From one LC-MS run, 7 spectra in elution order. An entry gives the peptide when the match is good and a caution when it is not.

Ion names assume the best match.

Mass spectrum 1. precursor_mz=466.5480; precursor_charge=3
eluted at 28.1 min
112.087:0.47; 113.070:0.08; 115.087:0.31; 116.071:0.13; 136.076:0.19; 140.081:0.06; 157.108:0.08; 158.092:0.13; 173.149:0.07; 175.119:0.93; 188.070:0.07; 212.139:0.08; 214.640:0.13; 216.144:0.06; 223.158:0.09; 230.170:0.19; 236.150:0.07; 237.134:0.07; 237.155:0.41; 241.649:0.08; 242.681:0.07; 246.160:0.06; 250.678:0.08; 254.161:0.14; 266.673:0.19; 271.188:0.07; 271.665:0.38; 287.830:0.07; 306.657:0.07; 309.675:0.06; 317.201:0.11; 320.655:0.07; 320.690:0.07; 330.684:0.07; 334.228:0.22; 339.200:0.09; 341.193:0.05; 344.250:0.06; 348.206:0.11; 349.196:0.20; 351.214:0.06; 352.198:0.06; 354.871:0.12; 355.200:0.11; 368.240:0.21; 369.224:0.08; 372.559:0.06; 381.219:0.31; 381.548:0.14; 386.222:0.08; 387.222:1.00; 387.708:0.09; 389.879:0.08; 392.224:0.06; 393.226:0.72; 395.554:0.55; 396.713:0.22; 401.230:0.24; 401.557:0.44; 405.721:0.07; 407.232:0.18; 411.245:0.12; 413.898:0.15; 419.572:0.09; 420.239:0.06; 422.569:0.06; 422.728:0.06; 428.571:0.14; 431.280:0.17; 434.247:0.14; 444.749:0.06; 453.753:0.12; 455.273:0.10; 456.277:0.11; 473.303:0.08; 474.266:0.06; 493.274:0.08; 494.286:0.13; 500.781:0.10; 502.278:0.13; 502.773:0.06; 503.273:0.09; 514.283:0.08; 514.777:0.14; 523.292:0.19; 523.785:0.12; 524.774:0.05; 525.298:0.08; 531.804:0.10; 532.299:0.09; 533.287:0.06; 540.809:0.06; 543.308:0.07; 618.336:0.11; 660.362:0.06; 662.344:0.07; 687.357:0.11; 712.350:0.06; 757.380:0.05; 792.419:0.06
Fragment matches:
- imm(R-NH3), 112.09
- imm(Y), 136.08
- y1-H2O, 157.11
- y1-NH3, 158.09
- y1, 175.12
- y3 2+, 214.64
- cleaved tag, 230.17
- b2 2+, 237.16
- b3-H3PO4 2+, 271.67
- b1, 317.20
- b3 2+, 320.66
- y5-H3PO4 2+, 330.68
- y3-NH3, 411.25
- b2-NH3, 456.28
- b2, 473.30
- y5-H3PO4, 660.36
Leading candidate: [TMT6plex]-SRS[Phospho]YS[Phospho]PRR (confidence 95%)

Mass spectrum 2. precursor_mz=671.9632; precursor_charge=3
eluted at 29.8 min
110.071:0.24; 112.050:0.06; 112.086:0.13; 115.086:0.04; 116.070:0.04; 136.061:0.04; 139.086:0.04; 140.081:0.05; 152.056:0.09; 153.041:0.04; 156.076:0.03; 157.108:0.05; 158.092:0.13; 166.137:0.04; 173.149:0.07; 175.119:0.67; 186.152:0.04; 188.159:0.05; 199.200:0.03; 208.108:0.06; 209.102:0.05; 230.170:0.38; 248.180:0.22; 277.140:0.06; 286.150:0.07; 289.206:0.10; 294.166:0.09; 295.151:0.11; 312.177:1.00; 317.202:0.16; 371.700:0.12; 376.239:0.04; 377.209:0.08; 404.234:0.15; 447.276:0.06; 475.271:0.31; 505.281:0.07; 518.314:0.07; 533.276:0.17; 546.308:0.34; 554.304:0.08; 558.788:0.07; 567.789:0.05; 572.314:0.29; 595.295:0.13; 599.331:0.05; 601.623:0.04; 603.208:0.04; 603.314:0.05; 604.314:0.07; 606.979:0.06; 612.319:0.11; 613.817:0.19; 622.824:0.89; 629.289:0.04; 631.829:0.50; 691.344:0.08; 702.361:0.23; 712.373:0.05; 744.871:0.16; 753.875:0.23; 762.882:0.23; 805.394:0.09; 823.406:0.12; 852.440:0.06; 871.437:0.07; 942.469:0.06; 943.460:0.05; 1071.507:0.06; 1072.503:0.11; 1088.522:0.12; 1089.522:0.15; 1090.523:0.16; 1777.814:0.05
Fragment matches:
- imm(H), 110.07
- imm(R-NH3), 112.09
- y1-H2O, 157.11
- y1-NH3, 158.09
- y1, 175.12
- cleaved tag, 230.17
- a1, 289.21
- y2-H2O, 294.17
- y2-NH3, 295.15
- y2, 312.18
- b1, 317.20
- a2, 376.24
- b2, 404.23
- a3, 447.28
- b3, 475.27
- a4, 518.31
- b4, 546.31
- y11-H3PO4 2+, 558.79
- y5, 595.30
- b6-H3PO4, 702.36
Leading candidate: [TMT6plex]-SSAASS[Phospho]PAAGRS[Phospho]PADHR (confidence 80%) / [TMT6plex]-SSAAS[Phospho]SPAAGRS[Phospho]PADHR (confidence 20%)

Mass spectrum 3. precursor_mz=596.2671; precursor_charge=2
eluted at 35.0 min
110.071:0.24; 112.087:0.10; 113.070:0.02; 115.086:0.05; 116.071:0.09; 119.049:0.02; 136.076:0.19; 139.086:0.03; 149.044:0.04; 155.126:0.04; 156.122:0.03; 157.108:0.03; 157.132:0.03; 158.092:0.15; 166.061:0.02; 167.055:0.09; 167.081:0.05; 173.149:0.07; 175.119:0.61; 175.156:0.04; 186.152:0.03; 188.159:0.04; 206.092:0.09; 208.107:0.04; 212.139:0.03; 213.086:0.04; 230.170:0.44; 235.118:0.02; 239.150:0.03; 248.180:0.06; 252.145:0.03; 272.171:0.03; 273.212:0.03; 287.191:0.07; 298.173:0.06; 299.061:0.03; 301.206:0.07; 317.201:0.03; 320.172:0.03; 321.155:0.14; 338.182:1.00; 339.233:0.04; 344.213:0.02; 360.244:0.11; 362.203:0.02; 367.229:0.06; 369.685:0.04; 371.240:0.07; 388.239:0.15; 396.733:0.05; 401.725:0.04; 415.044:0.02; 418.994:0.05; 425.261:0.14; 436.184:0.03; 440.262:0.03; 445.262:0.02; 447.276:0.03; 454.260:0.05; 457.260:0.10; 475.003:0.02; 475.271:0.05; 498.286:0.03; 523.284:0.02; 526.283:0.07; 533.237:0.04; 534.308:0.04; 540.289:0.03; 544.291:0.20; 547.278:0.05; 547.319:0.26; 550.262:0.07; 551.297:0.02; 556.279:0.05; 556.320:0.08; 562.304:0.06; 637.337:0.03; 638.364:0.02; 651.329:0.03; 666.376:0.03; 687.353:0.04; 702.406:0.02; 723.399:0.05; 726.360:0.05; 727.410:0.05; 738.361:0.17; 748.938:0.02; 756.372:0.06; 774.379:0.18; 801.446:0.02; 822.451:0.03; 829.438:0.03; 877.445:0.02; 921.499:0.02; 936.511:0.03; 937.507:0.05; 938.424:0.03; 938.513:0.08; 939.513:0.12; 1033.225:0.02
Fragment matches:
- imm(R-NH3), 112.09
- imm(Y), 136.08
- y1-H2O, 157.11
- y1-NH3, 158.09
- y1, 175.12
- cleaved tag, 230.17
- b1, 287.19
- y2-H2O, 320.17
- y2-NH3, 321.16
- y2, 338.18
- a2, 360.24
- b2, 388.24
- y3-NH3, 436.18
- a3, 447.28
- b3-H2O, 457.26
- b3, 475.27
- y4-NH3, 533.24
- b4-H3PO4, 544.29
- precursor-H3PO4 2+, 547.28
- y4, 550.26
- b6-H3PO4, 756.37
Leading candidate: [TMT6plex]-GTSS[Phospho]PDYR (confidence 95%)

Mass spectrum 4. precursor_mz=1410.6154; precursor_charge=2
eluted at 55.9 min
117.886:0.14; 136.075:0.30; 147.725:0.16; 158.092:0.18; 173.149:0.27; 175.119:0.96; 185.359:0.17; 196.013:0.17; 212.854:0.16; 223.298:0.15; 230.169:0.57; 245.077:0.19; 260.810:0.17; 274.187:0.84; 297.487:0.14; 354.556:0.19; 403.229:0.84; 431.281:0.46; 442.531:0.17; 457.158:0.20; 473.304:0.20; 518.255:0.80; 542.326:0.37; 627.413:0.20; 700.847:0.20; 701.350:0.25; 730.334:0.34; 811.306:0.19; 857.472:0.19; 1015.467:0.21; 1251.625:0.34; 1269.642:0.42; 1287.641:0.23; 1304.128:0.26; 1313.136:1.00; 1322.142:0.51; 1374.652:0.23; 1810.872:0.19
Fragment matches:
- y1-NH3, 158.09
- y1, 175.12
- cleaved tag, 230.17
- int. DE, 245.08
- y2, 274.19
- y3, 403.23
- int. PDDE, 457.16
- b2, 473.30
- y4, 518.26
- b3-H2O, 542.33
- y6, 730.33
- b6-NH3, 857.47
- y9, 1015.47
- b10-H3PO4, 1269.64
Leading candidate: [TMT6plex]-SRSLSNS[Phospho]NPDISGT[Phospho]PTSPDDEVR (confidence 15%) / [TMT6plex]-SRSLSNSNPDIS[Phospho]GT[Phospho]PTSPDDEVR (confidence 10%) / [TMT6plex]-SRS[Phospho]LSNSNPDISGT[Phospho]PTSPDDEVR (confidence 10%) / [TMT6plex]-SRSLS[Phospho]NSNPDISGT[Phospho]PTSPDDEVR (confidence 10%) / none of these (confidence 55%)

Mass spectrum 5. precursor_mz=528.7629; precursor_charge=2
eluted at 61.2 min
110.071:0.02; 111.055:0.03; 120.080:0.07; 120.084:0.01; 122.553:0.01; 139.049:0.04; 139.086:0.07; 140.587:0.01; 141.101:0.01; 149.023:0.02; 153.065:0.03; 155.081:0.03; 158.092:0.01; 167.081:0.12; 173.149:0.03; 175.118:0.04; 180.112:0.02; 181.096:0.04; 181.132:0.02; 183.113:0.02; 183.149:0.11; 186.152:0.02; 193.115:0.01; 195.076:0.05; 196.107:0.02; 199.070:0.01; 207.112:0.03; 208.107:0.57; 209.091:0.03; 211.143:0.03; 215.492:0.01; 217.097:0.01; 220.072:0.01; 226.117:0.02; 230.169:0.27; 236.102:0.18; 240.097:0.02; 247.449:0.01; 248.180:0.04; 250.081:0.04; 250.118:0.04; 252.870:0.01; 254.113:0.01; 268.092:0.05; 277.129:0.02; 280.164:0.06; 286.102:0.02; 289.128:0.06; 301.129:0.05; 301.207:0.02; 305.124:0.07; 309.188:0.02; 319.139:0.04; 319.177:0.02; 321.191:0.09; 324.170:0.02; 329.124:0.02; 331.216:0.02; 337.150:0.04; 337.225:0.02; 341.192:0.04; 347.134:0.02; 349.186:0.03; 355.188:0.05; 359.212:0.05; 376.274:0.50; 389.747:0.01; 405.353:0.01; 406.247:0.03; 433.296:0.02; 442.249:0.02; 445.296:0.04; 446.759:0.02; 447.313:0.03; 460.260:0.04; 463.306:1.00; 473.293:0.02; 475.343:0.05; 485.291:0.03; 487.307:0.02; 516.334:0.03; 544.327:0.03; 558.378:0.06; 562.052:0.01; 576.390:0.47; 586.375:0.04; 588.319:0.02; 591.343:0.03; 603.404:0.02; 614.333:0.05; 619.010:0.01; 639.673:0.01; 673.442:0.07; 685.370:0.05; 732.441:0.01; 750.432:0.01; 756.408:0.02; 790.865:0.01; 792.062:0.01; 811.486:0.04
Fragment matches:
- b2-H2O, 199.07
- cleaved tag, 230.17
- b3-H3PO4, 286.10
- y4 2+, 337.23
- y1, 376.27
- y2-H2O, 445.30
- y2, 463.31
- y3-H2O, 558.38
- y3, 576.39
- y4, 673.44
Leading candidate: [Acetyl]-SSS[Phospho]PLSK[TMT6plex] (confidence 60%) / [Acetyl]-SS[Phospho]SPLSK[TMT6plex] (confidence 30%) / [Acetyl]-S[Phospho]SSPLSK[TMT6plex] (confidence 10%)

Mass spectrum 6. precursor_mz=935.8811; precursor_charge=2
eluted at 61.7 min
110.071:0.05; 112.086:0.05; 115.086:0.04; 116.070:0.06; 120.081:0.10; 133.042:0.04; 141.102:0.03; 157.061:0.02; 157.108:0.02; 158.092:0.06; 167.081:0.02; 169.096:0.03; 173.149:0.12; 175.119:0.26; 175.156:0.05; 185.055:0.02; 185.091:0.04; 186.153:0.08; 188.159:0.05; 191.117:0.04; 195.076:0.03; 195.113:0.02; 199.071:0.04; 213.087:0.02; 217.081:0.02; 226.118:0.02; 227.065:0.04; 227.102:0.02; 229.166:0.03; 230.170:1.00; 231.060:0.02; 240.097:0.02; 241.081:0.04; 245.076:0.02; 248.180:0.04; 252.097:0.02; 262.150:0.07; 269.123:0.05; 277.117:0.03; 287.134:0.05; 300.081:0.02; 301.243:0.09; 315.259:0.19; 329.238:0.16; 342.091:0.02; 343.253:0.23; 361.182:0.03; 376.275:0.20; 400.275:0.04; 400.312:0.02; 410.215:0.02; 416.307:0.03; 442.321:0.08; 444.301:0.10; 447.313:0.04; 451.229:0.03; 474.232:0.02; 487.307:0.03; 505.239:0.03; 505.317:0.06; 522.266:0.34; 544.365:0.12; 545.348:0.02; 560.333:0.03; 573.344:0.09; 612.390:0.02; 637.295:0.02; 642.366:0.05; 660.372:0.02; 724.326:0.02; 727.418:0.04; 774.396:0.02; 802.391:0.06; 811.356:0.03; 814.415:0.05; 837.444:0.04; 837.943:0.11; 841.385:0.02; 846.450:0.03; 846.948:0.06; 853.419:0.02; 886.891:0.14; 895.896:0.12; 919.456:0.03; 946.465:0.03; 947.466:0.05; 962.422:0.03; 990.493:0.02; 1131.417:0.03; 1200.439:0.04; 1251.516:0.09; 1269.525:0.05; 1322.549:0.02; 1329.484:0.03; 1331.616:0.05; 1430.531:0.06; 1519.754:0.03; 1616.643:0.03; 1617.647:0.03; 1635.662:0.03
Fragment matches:
- imm(R-NH3), 112.09
- imm(F), 120.08
- imm(C(cam)), 133.04
- y1-H2O, 157.11
- y1-NH3, 158.09
- y1, 175.12
- cleaved tag, 230.17
- y2-NH3, 287.13
- a1, 315.26
- b1, 343.25
- a2, 416.31
- b2, 444.30
- y3, 451.23
- y4-NH3, 505.24
- y4, 522.27
- a3, 545.35
- b3, 573.34
- y5, 637.30
- b4-H3PO4, 642.37
- y6, 724.33
- b5-H3PO4, 802.39
- y7, 811.36
- precursor-H3PO4 2+, 886.89
- b6-H3PO4, 962.42
- y9, 1131.42
- y10-H3PO4, 1200.44
- b9-H3PO4, 1251.52
- b10-H3PO4, 1322.55
- y11-H3PO4, 1329.48
- y12-H3PO4, 1430.53
Leading candidate: [TMT6plex]-LTES[Phospho]C[Carbamidomethyl]C[Carbamidomethyl]SSDAFER (confidence 99%)
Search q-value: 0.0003

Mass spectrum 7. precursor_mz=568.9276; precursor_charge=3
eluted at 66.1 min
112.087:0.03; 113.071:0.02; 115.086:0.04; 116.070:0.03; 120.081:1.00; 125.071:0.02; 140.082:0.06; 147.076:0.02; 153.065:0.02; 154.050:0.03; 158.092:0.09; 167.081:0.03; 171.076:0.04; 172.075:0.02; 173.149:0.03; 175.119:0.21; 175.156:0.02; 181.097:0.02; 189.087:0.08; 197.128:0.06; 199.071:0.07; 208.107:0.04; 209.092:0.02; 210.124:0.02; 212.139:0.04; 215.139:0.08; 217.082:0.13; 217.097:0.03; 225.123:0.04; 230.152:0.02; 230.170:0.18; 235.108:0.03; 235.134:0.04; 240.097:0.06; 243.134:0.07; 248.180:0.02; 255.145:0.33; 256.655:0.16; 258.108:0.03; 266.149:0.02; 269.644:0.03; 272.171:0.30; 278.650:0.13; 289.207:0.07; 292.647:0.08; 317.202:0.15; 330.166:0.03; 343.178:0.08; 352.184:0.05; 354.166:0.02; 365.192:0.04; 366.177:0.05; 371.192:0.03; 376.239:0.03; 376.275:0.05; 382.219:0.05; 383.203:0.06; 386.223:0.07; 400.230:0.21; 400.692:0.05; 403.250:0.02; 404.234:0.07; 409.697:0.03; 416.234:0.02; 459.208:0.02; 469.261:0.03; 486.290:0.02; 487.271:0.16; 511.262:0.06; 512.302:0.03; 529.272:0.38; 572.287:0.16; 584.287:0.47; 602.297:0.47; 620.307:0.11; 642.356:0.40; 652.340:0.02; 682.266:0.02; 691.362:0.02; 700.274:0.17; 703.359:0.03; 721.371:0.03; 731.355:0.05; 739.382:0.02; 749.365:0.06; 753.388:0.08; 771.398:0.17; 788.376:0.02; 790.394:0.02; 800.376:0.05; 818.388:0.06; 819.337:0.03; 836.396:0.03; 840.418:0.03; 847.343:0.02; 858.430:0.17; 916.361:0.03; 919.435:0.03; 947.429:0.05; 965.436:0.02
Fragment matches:
- imm(R-NH3), 112.09
- imm(F), 120.08
- y1-NH3, 158.09
- y1, 175.12
- int. SE-CO, 189.09
- int. SE-H2O, 199.07
- int. EL-CO, 215.14
- int. SE, 217.08
- int. FS-H2O, 217.10
- int. EL-H2O, 225.12
- cleaved tag, 230.17
- int. FS, 235.11
- int. EQ-H2O, 240.10
- int. EL, 243.13
- y2-NH3, 255.15
- int. EQ, 258.11
- y2, 272.17
- a1, 289.21
- b1, 317.20
- int. SEL, 330.17
- int. LEQ, 371.19
- a2, 376.24
- y3-H2O, 382.22
- y3-NH3, 383.20
- b2-H2O, 386.22
- y3, 400.23
- b2, 404.23
- int. SELE, 459.21
- b3-H3PO4, 487.27
- y4-H2O, 511.26
- y4, 529.27
- b4-H3PO4, 602.30
- y5, 642.36
- b4-H2O, 682.27
- b4, 700.27
- b5-H3PO4, 749.37
- y6-H2O, 753.39
- y6, 771.40
- b6-H3PO4, 836.40
- y7-H2O, 840.42
- b5, 847.34
- y7, 858.43
- b6-H2O, 916.36
- b7-H3PO4, 965.44
Leading candidate: [TMT6plex]-SST[Phospho]DFSELEQPR (confidence 85%) / [TMT6plex]-SS[Phospho]TDFSELEQPR (confidence 15%)
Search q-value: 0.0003

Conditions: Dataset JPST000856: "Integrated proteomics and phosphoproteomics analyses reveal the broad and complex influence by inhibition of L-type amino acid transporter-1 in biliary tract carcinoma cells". Species: Homo sapiens. Sample conditions: strain: KKU-055; material: biliary tract cancer cells; extract: IMAC phosphopeptide enrichment. The protease used was trypsin. Recorded on Q Exactive.